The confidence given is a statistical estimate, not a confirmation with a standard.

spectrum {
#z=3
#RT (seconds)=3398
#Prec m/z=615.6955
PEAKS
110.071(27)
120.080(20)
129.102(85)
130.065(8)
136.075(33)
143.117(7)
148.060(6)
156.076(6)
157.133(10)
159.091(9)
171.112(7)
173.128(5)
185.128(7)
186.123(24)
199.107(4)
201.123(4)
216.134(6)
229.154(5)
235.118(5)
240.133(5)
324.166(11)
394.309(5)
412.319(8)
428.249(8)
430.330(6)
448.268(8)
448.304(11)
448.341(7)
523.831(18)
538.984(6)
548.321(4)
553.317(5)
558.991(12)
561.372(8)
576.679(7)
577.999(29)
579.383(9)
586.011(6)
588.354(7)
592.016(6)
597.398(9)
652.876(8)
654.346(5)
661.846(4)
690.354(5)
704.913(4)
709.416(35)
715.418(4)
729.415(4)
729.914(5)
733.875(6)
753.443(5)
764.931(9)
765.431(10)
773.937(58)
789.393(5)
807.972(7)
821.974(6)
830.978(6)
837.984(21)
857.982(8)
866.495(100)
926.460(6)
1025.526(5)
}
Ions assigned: 324.166: y3, 523.831: y9++, 588.354: y10++, 652.876: y11++, 709.416: y12++, 773.937: y13++, 837.984: y14++, 558.991: y14+++, 866.495: y15++, 577.999: y15+++, 171.112: b2, 428.249: b4, 704.913: b12++, 764.931: y13-H2O++, 857.982: y15-NH3++, 143.117: a2, 186.123: GK internal, 235.118: PH internal, 110.071: immonium H, 765.431: y13-H2O++ 13C
First choice: IGKELEELRARLLPHA
Estimated probability: 0.99
Runners-up: none
Mods: none
Molecular formula: C82H141N25O23
Calculated monoisotopic mass: 1844.0632 Da
Precursor error: +0.8 ppm
Share of listed intensity explained: 51%
Bond coverage: 9 of 15
Organism: Homo sapiens
Observed mass: 1844.065 Da

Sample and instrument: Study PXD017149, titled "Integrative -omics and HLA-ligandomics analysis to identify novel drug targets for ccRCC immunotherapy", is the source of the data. The biological source of the sample is Homo sapiens. Sample details: material: tumor tissue; clinical group: clear cell renal cell carcinoma; extract: HLA class II peptides (Tü39 and L243 immunoprecipitation). Which protease was used? None; the peptides were measured undigested. Fragment spectra were generated by HCD and measured on LTQ Orbitrap.